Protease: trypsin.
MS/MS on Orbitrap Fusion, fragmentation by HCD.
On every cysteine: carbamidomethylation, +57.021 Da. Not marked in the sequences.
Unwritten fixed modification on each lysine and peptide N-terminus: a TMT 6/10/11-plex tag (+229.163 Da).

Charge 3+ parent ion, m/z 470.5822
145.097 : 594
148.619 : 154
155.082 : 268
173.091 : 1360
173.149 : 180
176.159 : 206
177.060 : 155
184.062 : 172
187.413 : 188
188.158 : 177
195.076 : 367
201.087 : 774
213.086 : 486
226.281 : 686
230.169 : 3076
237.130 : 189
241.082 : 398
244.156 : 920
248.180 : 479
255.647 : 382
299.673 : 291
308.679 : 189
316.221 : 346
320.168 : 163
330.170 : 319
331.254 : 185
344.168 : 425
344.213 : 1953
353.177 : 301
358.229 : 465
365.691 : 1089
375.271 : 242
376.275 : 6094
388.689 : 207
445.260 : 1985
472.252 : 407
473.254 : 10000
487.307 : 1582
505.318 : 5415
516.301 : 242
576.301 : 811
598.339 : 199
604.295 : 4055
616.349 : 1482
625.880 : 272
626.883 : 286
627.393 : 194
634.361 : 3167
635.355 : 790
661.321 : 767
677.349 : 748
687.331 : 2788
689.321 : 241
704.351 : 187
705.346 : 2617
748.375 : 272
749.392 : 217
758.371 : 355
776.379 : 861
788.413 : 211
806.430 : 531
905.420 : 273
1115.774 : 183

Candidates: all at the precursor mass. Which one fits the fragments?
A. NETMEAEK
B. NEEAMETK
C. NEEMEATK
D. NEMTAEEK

Choice D, NEMTAEEK.

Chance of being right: 99%
Labelled peaks:
473.254 → b2
376.275 → y1
505.318 → y2
604.295 → b3
634.361 → y3
230.169 → cleaved tag
687.331 → b4-H2O
705.346 → b4
445.260 → a2
344.213 → b1
487.307 → y2-H2O
616.349 → y3-H2O
173.091 → int TA
244.156 → y2-H2O^2+
776.379 → b5
576.301 → a3
201.087 → int AE
677.349 → a4
145.097 → int TA-CO
758.371 → b5-H2O
316.221 → a1
905.420 → b6
155.082 → int TA-H2O
308.679 → y3-H2O^2+